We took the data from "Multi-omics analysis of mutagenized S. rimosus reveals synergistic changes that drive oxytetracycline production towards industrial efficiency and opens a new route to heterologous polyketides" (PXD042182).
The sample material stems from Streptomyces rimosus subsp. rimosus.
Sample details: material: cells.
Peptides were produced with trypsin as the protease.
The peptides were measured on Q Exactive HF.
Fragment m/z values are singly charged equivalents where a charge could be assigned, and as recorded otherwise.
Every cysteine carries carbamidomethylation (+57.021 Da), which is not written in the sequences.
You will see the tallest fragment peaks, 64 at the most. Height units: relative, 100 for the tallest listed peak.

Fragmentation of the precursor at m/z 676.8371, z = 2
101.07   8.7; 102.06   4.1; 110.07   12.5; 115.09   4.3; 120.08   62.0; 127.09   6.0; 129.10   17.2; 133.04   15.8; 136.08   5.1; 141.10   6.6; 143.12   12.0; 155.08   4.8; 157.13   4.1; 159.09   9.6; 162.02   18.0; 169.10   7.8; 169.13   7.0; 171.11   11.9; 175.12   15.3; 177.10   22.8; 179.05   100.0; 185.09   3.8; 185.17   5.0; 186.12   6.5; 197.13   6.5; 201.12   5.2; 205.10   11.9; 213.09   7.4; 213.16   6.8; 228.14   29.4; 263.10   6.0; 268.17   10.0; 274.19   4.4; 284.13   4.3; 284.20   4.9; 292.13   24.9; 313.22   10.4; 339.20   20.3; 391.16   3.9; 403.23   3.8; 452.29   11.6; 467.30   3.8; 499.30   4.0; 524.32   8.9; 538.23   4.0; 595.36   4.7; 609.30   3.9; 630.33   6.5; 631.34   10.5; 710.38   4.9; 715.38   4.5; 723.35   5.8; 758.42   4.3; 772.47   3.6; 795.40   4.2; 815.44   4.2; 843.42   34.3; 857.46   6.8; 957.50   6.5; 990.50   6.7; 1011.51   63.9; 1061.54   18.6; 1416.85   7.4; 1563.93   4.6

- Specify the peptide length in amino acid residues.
  The peptide is 13 residues long.

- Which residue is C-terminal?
  C, that is, cysteine.

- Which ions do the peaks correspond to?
  179.05,y1
120.08,imm F
292.13,y2
177.10,a2
339.20,int PVAA
1061.54,b11
133.04,imm C(cam)
205.10,b2
452.29,int PVAAI
268.17,int PVA
990.50,b10
630.33,y6
723.35,b7
758.42,y7
815.44,y8
538.23,b5
391.16,int FDAG

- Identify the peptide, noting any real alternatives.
  GFFDAGKPVAAIC
Confidence in the match: 0.99

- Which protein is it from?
  Cysteine protease YraA (yraA1, A0ABY3YVX8), residues 94 to 106.

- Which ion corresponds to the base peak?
  Peak at m/z 179.05, assigned y1: the last residue (C), charge 1+.